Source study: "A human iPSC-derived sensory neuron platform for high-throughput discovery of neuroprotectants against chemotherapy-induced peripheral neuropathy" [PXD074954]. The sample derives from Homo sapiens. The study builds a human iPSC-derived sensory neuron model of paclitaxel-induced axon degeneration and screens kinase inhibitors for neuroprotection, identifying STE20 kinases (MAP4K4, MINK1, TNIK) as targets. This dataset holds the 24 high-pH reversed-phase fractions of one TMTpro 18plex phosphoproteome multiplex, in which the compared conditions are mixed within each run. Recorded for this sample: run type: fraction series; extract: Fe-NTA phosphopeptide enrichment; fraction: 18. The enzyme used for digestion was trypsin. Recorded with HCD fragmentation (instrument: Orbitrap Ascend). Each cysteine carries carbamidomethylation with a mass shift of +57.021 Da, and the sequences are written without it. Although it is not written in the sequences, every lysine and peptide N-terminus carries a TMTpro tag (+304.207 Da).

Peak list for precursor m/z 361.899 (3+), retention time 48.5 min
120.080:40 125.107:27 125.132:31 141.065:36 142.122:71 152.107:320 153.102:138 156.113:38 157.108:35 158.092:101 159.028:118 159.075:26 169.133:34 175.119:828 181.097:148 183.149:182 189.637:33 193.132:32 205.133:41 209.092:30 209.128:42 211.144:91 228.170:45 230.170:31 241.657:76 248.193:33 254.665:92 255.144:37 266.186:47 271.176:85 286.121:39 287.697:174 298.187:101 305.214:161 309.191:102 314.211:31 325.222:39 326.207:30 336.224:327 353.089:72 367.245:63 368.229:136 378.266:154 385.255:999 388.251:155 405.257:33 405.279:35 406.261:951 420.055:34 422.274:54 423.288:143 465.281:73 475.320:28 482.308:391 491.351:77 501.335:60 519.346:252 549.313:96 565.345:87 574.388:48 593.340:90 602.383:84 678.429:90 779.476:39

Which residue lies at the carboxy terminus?
R, arginine.

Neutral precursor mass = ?
Computed: 1082.675 Da. Method: (m/z − 1.00728) × 3.

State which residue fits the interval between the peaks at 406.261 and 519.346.
The gap is 113.085, which matches leucine or isoleucine (L/I), residue mass 113.084.

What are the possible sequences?
TLT(-h2o)PPLR
Probability: 90%

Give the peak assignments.
y_1: 175.119
y_3: 385.255
y_3++: 193.132
y_4: 482.308
y_4++: 241.657
y_5: 565.345
y_6: 678.429
b_1: 406.261
b_2: 519.346
b_3: 602.383
y_1-H2O: 157.108
y_1-NH3: 158.092
y_2-NH3: 271.176
y_3-H2O: 367.245
y_3-NH3: 368.229
y_4-NH3: 465.281
b_2-H2O: 501.335
a_1: 378.266
a_2: 491.351
a_3: 574.388
int T(-h2o)P-CO: 153.102
int T(-h2o)P: 181.097
int PL-CO: 183.149
int PL: 211.144
cleaved tag: 305.214

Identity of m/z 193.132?
The ion y_3++ accounts for m/z 193.132: the last 3 residues (PLR), charge 2+.

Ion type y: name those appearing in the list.
y1, y3, y4, y5 and y6.